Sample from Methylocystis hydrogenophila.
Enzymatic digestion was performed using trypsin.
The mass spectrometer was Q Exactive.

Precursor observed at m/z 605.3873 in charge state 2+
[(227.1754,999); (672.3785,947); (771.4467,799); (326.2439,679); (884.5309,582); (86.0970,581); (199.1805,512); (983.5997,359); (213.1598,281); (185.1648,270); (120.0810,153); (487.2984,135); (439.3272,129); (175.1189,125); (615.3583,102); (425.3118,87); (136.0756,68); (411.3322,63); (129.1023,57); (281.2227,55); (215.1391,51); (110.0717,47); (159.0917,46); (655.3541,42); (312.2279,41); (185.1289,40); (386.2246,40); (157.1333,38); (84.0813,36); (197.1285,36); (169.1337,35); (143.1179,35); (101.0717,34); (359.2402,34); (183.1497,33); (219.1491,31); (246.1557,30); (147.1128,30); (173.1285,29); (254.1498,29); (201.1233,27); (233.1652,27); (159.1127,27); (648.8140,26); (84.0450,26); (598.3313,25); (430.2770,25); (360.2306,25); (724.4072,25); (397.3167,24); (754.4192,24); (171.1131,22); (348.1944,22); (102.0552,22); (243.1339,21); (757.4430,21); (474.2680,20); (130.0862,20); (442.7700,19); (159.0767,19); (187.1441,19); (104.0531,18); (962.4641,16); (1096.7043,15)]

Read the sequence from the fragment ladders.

The precursor has m/z 605.3873 and charge 2+, which gives a neutral mass of 1208.760 Da.

y series, read from the C-terminus, beginning at water plus a proton (19.018):
y1 175.1189: +156.1011 = R
y2 246.1557: +71.0368 = A
y3 359.2402: +113.0845 = L/I
y4 430.2770: +71.0368 = A
y5 487.2984: +57.0214 = G
y6 615.3583: +128.0599 = Q
y7 672.3785: +57.0202 = G
y8 771.4467: +99.0682 = V
y9 884.5309: +113.0842 = L/I
y10 983.5997: +99.0688 = V
Remainder from the last y ion to MH+: 226.17 = a mass that would fit L/I + L/I

The b ions, taken from the N-terminus, build up from a proton (1.007):
b2 227.1754: +226.1681 = a mass that would fit L/I + L/I
b3 326.2439: +99.0685 = V
b4 439.3272: +113.0833 = L/I

These singly charged ions give only part of the sequence: <226.1681>VLVGQGALAR. L is written for L/I.

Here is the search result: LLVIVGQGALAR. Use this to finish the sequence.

226.1681 = LL (calculated 226.168)
Peptide mass: 1208.760 Da (calculated).

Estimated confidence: 99%
Marked peaks: Imm-Q-NH3 (84.0450) | Imm-L/I (86.0970) | Imm-Q (101.0717) | AL-CO internal (157.1333) | y1 (175.1189) | AL internal (185.1289) | LV-CO internal (185.1648) | a2 (199.1805) | LV internal (213.1598) | b2 (227.1754) | y2 (246.1557) | VIV internal (312.2279) | b3 (326.2439) | y3 (359.2402) | y8++ (386.2246) | a4 (411.3322) | LVIV internal (425.3118) | y4 (430.2770) | b4 (439.3272) | y9++ (442.7700) | y5 (487.2984) | y6-NH3 (598.3313) | y6 (615.3583) | y7-NH3 (655.3541) | y7 (672.3785) | y8-NH3 (754.4192) | y8 (771.4467) | y9 (884.5309) | y10 (983.5997)